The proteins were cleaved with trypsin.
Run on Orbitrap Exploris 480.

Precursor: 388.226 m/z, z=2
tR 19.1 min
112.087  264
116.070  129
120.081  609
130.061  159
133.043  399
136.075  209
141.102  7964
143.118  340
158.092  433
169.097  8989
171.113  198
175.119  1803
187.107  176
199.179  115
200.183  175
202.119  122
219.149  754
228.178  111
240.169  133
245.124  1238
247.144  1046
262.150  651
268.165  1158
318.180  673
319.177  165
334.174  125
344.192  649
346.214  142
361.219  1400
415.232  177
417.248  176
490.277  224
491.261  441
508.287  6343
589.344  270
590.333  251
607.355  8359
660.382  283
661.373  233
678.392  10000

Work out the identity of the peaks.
[(678.39, "y6+"), (169.10, "b2+"), (607.36, "y5+"), (141.10, "a2+"), (508.29, "y4+"), (175.12, "y1+"), (361.22, "y3+"), (245.12, "y2-NH3+"), (268.17, "b3+"), (247.14, "internal-VF"), (219.15, "internal-VF-CO"), (318.18, "internal-AVF"), (262.15, "y2+"), (344.19, "y3-NH3+"), (120.08, "immonium F"), (491.26, "y4-NH3+"), (158.09, "y1-NH3+"), (143.12, "internal-AV-CO"), (660.38, "y6-H2O+"), (589.34, "y5-H2O+"), (112.09, "immonium R-NH3"), (590.33, "y5-NH3+"), (490.28, "y4-H2O+"), (171.11, "internal-AV"), (415.23, "b4+"), (417.25, "internal-AVFV"), (187.11, "internal-VS"), (346.21, "internal-VFV"), (240.17, "a3+"), (334.17, "internal-FVS")]

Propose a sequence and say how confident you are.
PAVFVSR - 0.99